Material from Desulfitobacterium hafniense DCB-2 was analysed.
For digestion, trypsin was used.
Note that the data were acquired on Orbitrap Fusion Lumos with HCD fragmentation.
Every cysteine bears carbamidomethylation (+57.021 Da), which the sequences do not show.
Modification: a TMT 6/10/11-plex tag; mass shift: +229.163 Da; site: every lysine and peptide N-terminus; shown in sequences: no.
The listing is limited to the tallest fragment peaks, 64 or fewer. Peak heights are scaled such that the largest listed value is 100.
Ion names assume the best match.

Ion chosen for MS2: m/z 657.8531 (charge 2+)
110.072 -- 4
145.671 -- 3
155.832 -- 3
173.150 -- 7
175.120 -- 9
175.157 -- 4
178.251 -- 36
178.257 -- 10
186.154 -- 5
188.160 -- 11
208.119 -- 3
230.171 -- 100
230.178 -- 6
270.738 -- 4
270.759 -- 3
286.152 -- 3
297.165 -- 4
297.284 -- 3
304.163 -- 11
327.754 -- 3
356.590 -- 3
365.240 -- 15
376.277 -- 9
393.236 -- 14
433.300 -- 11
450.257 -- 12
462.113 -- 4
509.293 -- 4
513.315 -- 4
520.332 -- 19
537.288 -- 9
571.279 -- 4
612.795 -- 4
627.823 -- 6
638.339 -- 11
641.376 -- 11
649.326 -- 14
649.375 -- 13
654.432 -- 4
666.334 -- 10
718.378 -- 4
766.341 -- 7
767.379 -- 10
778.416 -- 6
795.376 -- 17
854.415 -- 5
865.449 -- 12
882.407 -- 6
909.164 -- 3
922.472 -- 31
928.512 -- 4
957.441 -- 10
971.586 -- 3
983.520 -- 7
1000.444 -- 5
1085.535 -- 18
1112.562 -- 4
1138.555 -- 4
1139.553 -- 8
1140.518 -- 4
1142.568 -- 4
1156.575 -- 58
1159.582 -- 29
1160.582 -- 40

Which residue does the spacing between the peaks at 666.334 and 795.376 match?
The step is 129.042; glutamate (E) has residue mass 129.043 and matches it.

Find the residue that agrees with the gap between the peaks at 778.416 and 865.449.
A gap of 87.033 fits serine (S), residue mass 87.032.

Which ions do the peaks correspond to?
y1 at 376.277 | y2 at 433.300 | y3 at 520.332 | y4 at 649.375 | y5 at 778.416 | y6 at 865.449 | y7 at 922.472 | b1 at 393.236 | b2 at 450.257 | b3 at 537.288 | b4 at 666.334 | b5 at 795.376 | b6 at 882.407 | a1 at 365.240 | a3 at 509.293 | a4 at 638.339 | a5 at 767.379 | a6 at 854.415 | whole tag at 230.171

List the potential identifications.
1) YGSEESGK (confidence 99%)

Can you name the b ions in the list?
b1, b2, b3, b4, b5 and b6.

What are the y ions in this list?
y1, y2, y3, y4, y5, y6 and y7.

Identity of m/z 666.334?
The peak at m/z 666.334 comes from b4, that is, the first 4 residues (YGSE), charge 1+.

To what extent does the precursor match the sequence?
The deviation from the calculated m/z of 657.8507 is +3.6 ppm.